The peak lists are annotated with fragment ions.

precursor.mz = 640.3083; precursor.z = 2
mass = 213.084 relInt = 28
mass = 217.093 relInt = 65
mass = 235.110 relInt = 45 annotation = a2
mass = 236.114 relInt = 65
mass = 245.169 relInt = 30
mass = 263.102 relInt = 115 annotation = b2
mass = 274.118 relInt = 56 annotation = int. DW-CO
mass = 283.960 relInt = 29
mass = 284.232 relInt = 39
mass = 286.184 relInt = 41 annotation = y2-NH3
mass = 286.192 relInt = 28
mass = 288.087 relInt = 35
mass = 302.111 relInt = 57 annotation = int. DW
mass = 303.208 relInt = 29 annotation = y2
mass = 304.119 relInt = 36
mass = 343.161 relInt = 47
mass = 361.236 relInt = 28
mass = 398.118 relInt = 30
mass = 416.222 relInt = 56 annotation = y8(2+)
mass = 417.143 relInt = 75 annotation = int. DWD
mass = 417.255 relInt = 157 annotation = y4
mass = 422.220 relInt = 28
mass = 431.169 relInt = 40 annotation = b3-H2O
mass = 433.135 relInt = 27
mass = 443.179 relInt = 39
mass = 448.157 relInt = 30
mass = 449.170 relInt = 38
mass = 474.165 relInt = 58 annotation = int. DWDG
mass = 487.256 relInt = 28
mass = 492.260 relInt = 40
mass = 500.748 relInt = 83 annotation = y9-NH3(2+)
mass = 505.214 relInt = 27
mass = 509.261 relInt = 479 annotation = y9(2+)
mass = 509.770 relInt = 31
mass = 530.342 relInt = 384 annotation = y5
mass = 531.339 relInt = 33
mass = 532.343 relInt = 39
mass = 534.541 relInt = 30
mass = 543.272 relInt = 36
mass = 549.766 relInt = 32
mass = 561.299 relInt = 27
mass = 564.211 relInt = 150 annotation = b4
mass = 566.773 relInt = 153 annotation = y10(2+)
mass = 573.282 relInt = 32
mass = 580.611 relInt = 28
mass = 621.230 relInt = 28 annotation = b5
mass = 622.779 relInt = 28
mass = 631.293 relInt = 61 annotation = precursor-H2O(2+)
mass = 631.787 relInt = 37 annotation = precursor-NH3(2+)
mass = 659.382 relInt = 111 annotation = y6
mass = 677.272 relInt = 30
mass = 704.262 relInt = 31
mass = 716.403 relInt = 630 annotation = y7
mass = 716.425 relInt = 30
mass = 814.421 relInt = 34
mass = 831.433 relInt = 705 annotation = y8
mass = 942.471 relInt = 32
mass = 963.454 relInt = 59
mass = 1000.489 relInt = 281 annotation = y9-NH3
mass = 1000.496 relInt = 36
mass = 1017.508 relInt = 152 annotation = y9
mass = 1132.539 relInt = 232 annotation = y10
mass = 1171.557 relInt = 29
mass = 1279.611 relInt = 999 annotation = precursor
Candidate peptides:
- FDWDGEIGGKR [almost certain]
Monoisotopic mass: 1278.5993 Da; Share of listed intensity explained: 80%; Backbone bonds with an ion: 8 of 10; Protein: TonB dependent receptor (CCNA_03615, A0A0H3CDK2); Location: 340-350; Organism: Caulobacter vibrioides; Measured neutral mass: 1278.602 Da

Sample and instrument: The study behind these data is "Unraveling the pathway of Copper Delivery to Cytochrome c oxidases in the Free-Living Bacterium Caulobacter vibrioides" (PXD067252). The sample analysed here came from Caulobacter vibrioides NA1000. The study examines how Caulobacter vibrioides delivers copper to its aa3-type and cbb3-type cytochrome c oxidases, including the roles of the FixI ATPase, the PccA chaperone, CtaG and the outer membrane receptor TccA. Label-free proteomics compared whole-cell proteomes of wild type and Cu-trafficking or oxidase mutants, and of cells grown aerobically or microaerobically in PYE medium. The sample: strain: NA1000; material: whole cells. The digest was prepared with trypsin. The data come from timsTOF Pro.